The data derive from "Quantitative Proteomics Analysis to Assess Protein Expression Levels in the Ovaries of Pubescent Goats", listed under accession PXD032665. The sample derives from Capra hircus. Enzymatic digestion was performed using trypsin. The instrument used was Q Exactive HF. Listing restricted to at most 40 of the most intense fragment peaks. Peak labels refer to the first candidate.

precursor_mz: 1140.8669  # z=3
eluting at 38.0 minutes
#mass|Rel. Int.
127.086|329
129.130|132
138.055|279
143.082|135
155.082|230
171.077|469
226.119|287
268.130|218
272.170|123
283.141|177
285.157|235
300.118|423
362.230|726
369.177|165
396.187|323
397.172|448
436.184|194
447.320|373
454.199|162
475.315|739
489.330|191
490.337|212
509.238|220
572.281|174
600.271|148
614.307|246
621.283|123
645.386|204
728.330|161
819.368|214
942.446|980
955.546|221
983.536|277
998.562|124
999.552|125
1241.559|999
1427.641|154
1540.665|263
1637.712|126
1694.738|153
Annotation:
272.170	y2
614.307	y6
942.446	y10
1241.559	y13
621.283	y13(2+)
1427.641	y15
1540.665	y16
1637.712	y17
819.368	y17(2+)
1694.738	y18
362.230	b1
475.315	b2
645.386	b4
983.536	b8
447.320	a2
955.546	a8
127.086	internal-PG-28
143.082	internal-P[Oxidation]G-28
155.082	internal-PG
171.077	internal-P[Oxidation]G
226.119	internal-PGA
268.130	internal-GP[Oxidation]P
283.141	internal-QGP
300.118	internal-P[Oxidation]GE
396.187	internal-QGPP[Oxidation]
397.172	internal-PP[Oxidation]GE
509.238	internal-P[Oxidation]GP[Oxidation]PGA
Candidate sequences:
1) [iTRAQ8plex]-GLP[Oxidation]GP[Oxidation]PGAP[Oxidation]GP[Oxidation]QGFQGPP[Oxidation]GEP[Oxidation]GEP[Oxidation]GASGPMGPR | unlikely
Observed mass: 3419.579 Da